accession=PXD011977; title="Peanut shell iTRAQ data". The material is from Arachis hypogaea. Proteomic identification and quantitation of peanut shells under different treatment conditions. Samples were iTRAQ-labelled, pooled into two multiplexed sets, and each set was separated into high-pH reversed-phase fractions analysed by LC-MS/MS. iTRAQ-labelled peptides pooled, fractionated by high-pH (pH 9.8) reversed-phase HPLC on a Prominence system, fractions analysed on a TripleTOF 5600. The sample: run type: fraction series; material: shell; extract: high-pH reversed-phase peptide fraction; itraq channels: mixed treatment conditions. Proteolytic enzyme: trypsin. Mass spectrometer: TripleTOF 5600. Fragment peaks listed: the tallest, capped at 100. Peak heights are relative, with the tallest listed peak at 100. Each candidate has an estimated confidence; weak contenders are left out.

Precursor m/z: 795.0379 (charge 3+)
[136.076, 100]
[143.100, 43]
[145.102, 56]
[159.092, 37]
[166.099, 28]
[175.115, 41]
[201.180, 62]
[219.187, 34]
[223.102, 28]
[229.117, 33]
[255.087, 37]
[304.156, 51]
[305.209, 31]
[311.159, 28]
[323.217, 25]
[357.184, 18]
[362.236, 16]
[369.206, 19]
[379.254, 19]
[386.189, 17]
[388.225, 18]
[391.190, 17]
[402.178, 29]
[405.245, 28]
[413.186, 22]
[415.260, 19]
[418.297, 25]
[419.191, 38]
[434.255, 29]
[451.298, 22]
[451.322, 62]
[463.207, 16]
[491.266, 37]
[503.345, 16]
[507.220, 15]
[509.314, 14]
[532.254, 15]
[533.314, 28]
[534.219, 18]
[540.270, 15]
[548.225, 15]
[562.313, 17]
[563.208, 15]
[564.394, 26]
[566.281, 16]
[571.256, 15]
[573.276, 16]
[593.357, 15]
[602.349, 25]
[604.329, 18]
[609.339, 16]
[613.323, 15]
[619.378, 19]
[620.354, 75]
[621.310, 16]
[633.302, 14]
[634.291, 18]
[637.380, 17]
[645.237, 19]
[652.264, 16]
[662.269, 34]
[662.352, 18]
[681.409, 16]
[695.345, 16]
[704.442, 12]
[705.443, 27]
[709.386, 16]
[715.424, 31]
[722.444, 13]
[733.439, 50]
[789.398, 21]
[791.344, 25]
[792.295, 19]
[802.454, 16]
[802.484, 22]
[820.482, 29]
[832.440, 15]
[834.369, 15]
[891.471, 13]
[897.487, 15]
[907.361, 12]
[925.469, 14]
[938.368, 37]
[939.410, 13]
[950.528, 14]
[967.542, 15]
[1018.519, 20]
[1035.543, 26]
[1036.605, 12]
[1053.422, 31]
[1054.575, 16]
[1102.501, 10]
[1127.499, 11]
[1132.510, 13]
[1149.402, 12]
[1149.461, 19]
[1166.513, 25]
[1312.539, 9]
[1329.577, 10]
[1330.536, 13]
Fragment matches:
immonium Y	136.076
b3+	620.354
y2+	304.156
b4+	733.439
y3+	419.191
y7+	938.368
y5+	662.269
b4-H2O+	715.424
b5+	820.482
b2+	533.314
a4+	705.443
b1+	418.297
b3-H2O+	602.349
y5-NH3+	645.237
y9-NH3+	1149.461
y4+	534.219
b7+	1054.575
b5-H2O+	802.454
b6+	967.542
Leading candidate: [+304.2054]-LDSLSFSYNNFEQDDER
Probability correct: 0.99
Not ruled out: -
Calculated mass: 2382.0919 Da
Precursor mass error: +0.0 ppm
Intensity explained: 28%
Bonds covered: 12 of 16
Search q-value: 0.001
Measured neutral mass: 2382.092 Da
Peptide ends: one end was not made by the enzyme